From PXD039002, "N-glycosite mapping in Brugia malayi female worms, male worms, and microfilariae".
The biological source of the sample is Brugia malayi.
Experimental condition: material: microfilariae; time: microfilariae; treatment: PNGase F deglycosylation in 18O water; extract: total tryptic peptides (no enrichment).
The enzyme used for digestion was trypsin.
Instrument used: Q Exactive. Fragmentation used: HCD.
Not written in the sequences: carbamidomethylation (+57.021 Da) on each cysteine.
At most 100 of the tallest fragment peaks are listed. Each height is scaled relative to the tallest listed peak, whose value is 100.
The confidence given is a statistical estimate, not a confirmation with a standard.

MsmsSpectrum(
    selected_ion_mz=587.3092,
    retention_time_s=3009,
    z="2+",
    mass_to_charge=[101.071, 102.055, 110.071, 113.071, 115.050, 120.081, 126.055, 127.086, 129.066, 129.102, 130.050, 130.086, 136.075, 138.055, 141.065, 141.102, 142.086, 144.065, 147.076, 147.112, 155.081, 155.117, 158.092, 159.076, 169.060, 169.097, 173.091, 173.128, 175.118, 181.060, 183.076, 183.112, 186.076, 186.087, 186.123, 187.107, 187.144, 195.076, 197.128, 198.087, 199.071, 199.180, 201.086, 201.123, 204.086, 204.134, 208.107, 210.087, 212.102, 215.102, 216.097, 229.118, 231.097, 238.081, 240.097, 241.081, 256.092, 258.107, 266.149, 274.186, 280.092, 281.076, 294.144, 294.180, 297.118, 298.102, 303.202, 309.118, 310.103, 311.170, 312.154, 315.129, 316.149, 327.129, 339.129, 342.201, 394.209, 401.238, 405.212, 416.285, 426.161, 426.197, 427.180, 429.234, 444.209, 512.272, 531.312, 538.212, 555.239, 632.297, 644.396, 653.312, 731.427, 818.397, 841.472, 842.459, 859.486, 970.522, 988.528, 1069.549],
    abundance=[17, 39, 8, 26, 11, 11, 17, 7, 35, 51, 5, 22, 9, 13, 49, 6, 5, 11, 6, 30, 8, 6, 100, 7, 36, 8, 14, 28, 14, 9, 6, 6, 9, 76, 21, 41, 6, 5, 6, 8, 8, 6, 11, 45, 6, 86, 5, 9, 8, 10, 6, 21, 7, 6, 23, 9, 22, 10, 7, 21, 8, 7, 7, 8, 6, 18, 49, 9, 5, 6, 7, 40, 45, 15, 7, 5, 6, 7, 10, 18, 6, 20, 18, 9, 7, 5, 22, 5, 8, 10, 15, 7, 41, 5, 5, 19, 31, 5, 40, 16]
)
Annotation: y1+ (147.11), y2+ (204.13), y3+ (303.20), y4+ (416.29), y5+ (531.31), y6+ (644.40), y7+ (731.43), y8+ (859.49), y9+ (988.53), b2+ (186.09), b3+ (315.13), y1-H2O+ (129.10), y1-NH3+ (130.09), y2-H2O+ (186.12), y2-NH3+ (187.11), y8-H2O+ (841.47), y8-NH3+ (842.46), y9-H2O+ (970.52), b2-NH3+ (169.06), b3-H2O+ (297.12), b3-NH3+ (298.10), b4-NH3+ (426.16), a2+ (158.09), int. AE-CO (173.09), int. SL-CO (173.13), int. AE-H2O (183.08), int. SL-H2O (183.11), int. QS-H2O (198.09), int. AE (201.09), int. SL (201.12), int. QS (216.10), int. LD (229.12), int. EQ-H2O (240.10), int. EQ (258.11), int. SLD (316.15), int. LDI (342.20), int. SLDI (429.23), int. QSLD (444.21), Imm-Q (101.07), Imm-E (102.06)
Best match: NAEQSLDIVGK
Assignment confidence: 0.99
Mods: none; Formula: C49H84N14O19; Precursor error: +0.1 ppm; Matched intensity: 64%; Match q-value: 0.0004; Precursor neutral mass: 1172.604 Da; Residues the ladder does not order: N1-A2